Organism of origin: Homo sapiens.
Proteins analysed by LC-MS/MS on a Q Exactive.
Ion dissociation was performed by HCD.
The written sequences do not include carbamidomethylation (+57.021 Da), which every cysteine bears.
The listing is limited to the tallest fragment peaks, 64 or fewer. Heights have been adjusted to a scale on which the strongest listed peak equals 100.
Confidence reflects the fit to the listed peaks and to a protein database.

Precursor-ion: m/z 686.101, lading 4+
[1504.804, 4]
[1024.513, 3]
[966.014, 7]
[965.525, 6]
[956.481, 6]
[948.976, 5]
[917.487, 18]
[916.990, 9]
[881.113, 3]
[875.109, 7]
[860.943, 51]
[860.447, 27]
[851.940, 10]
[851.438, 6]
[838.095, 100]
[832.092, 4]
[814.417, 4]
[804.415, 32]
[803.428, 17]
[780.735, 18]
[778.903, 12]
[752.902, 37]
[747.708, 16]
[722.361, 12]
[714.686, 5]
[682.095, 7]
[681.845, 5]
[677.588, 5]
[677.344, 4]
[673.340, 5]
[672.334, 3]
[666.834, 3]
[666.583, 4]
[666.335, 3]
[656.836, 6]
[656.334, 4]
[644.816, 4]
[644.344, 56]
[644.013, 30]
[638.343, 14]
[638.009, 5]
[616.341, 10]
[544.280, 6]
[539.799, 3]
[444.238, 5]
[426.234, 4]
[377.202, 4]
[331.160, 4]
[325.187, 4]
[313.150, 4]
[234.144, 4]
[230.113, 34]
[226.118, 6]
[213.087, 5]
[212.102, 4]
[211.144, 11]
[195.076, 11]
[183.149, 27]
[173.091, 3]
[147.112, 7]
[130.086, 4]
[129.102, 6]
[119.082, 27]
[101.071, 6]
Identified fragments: 616.341: y6+; 444.238: y8++; 544.280: y10++; 722.361: y14++; 778.903: y15++; 714.686: y20+++; 747.708: y21+++; 780.735: y22+++; 804.415: y23+++; 838.095: y24+++; 230.113: b2+; 331.160: b3+; 212.102: b2-H2O+; 213.087: b2-NH3+; 313.150: b3-H2O+; 681.845: p-NH3++++; 101.071: imm. Q; 682.095: p-NH3++++ isotope
Top candidate: TQTAVVQRDADIGVAEAERDAGIREA
Estimated confidence: 90%
Runners-up: none close
Elemental formula: C112H189N37O43 | Explained intensity: 37% | Protein's organism: Homo sapiens | Stretches of unproven order: T1-Q2, Q7-D11, G13-E16, A17-E18, R19-D20, A21-A26